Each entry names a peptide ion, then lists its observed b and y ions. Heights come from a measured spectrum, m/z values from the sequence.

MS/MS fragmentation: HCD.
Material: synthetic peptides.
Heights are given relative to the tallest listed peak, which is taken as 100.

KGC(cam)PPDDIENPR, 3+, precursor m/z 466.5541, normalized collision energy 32
- 175.119 = 19 (y1)
- 186.124 = 3 (b2)
- 272.172 = 27 (y2)
- 314.674 = 3 (y5²⁺)
- 328.147 = 1 (b6²⁺)
- 346.154 = 28 (b3)
- 386.215 = 36 (y3)
- 443.207 = 22 (b4)
- 478.228 = 4 (y8²⁺)
- 515.257 = 100 (y4)
- 526.754 = 5 (y9²⁺)
- 628.341 = 16 (y5)
- 655.287 = 10 (b6)
- 743.368 = 15 (y6)
- 770.314 = 57 (b7)
- 858.395 = 7 (y7)
- 883.398 = 7 (b8)
- 955.448 = 2 (y8)

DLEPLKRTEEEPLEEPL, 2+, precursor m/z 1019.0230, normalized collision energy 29
- 132.102 = 9 (y1)
- 229.118 = 15 (b2)
- 229.155 = 100 (y2)
- 358.161 = 6 (b3)
- 455.214 = 2 (b4)
- 487.240 = 1 (y4)
- 670.838 = 9 (b11²⁺)
- 697.377 = 13 (y6)
- 719.365 = 10 (b12²⁺)
- 735.378 = 1 (y12²⁺)
- 775.907 = 13 (b13²⁺)
- 826.419 = 5 (y7)
- 840.428 = 38 (b14²⁺)
- 852.494 = 2 (b7)
- 904.949 = 69 (b15²⁺)
- 953.476 = 8 (b16²⁺)
- 961.509 = 4 (y16²⁺)
- 1082.584 = 3 (b9)
- 1211.627 = 4 (b10)
- 1340.669 = 14 (b11)
- 1341.653 = 5 (y11)

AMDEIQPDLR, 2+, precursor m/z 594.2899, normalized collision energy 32
- 175.119 = 14 (y1)
- 203.085 = 27 (b2)
- 288.203 = 100 (y2)
- 318.112 = 31 (b3)
- 403.230 = 7 (y3)
- 447.154 = 25 (b4)
- 500.283 = 80 (y4)
- 560.238 = 4 (b5)
- 628.341 = 62 (y5)
- 741.425 = 48 (y6)
- 870.468 = 27 (y7)
- 985.495 = 83 (y8)
- 1116.535 = 2 (y9)

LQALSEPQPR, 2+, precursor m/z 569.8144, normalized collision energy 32
- 175.119 = 6 (y1)
- 242.150 = 62 (b2)
- 272.172 = 11 (y2)
- 313.187 = 44 (b3)
- 400.230 = 2 (y3)
- 426.271 = 3 (b4)
- 497.283 = 45 (y4)
- 513.272 = 3 (y9²⁺)
- 626.326 = 13 (y5)
- 713.358 = 53 (y6)
- 826.442 = 32 (y7)
- 897.479 = 100 (y8)
- 1025.537 = 1 (y9)

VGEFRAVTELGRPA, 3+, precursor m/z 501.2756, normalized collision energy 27
- 157.097 = 7 (b2)
- 187.108 = 3 (y2)
- 257.161 = 3 (y5²⁺)
- 286.140 = 2 (b3)
- 330.677 = 2 (b6²⁺)
- 372.206 = 2 (y7²⁺)
- 380.211 = 2 (b7²⁺)
- 400.230 = 21 (y4)
- 421.740 = 2 (y8²⁺)
- 430.735 = 2 (b8²⁺)
- 495.256 = 4 (b9²⁺)
- 513.314 = 17 (y5)
- 535.309 = 2 (y10²⁺)
- 608.844 = 18 (y11²⁺)
- 642.357 = 11 (y6)
- 658.359 = 1 (b12²⁺)
- 660.346 = 4 (b6)
- 673.365 = 26 (y12²⁺)
- 701.875 = 100 (y13²⁺)
- 743.405 = 12 (y7)
- 759.415 = 7 (b7)
- 842.473 = 2 (y8)
- 860.462 = 2 (b8)
- 989.505 = 5 (b9)

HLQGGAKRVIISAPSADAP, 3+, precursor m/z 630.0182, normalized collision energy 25
- 116.071 = 57 (y1)
- 187.108 = 12 (y2)
- 251.150 = 5 (b2)
- 530.822 = 2 (b10²⁺)
- 557.257 = 2 (y6)
- 587.364 = 4 (b11²⁺)
- 630.880 = 3 (b12²⁺)
- 666.399 = 23 (b13²⁺)
- 758.441 = 6 (b15²⁺)
- 793.960 = 7 (b16²⁺)
- 851.473 = 54 (b17²⁺)
- 886.992 = 100 (b18²⁺)

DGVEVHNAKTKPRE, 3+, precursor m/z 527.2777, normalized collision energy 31
- 173.056 = 6 (b2)
- 272.124 = 12 (b3)
- 315.682 = 1 (y5²⁺)
- 379.730 = 1 (y6²⁺)
- 401.167 = 5 (b4)
- 401.214 = 7 (y3)
- 415.248 = 3 (y7²⁺)
- 472.270 = 9 (y8²⁺)
- 529.309 = 3 (y4)
- 540.799 = 37 (y9²⁺)
- 590.333 = 41 (y10²⁺)
- 630.357 = 11 (y5)
- 654.855 = 100 (y11²⁺)
- 704.389 = 11 (y12²⁺)
- 758.452 = 3 (y6)
- 829.489 = 3 (y7)
- 943.532 = 4 (y8)

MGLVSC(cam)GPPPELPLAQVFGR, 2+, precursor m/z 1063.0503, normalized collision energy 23
- 175.119 = 13 (y1)
- 189.069 = 2 (b2)
- 232.140 = 35 (y2)
- 302.153 = 19 (b3)
- 379.209 = 32 (y3)
- 401.222 = 24 (b4)
- 478.277 = 26 (y4)
- 488.254 = 11 (b5)
- 606.336 = 19 (y5)
- 648.284 = 26 (b6)
- 677.373 = 13 (y6)
- 705.306 = 59 (b7)
- 710.901 = 49 (y13²⁺)
- 739.412 = 12 (y14²⁺)
- 790.457 = 2 (y7)
- 802.359 = 23 (b8)
- 819.427 = 19 (y15²⁺)
- 862.943 = 51 (y16²⁺)
- 887.510 = 100 (y8)
- 899.411 = 3 (b9)
- 912.477 = 18 (y17²⁺)
- 969.019 = 10 (y18²⁺)
- 997.530 = 5 (y19²⁺)
- 1000.594 = 24 (y9)
- 1125.507 = 15 (b11)
- 1226.689 = 15 (y11)
- 1238.591 = 42 (b12)
- 1323.742 = 29 (y12)
- 1420.795 = 58 (y13)
- 1448.728 = 5 (b14)
- 1477.816 = 34 (y14)
- 1637.847 = 6 (y15)
- 1724.879 = 8 (y16)
- 1746.892 = 2 (b17)

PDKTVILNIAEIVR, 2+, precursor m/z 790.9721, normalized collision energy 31
- 175.119 = 11 (y1)
- 213.087 = 13 (b2)
- 274.187 = 5 (y2)
- 341.182 = 50 (b3)
- 387.271 = 9 (y3)
- 442.230 = 36 (b4)
- 516.314 = 16 (y4)
- 541.298 = 30 (b5)
- 587.351 = 21 (y5)
- 654.382 = 31 (b6)
- 684.932 = 28 (y12²⁺)
- 700.435 = 14 (y6)
- 742.446 = 7 (y13²⁺)
- 767.466 = 16 (b7)
- 814.478 = 55 (y7)
- 881.509 = 3 (b8)
- 927.562 = 83 (y8)
- 994.593 = 4 (b9)
- 1040.646 = 100 (y9)
- 1065.630 = 2 (b10)
- 1139.715 = 52 (y10)
- 1240.762 = 56 (y11)
- 1307.757 = 1 (b12)
- 1368.857 = 4 (y12)
- 1406.825 = 2 (b13)
- 1483.884 = 2 (y13)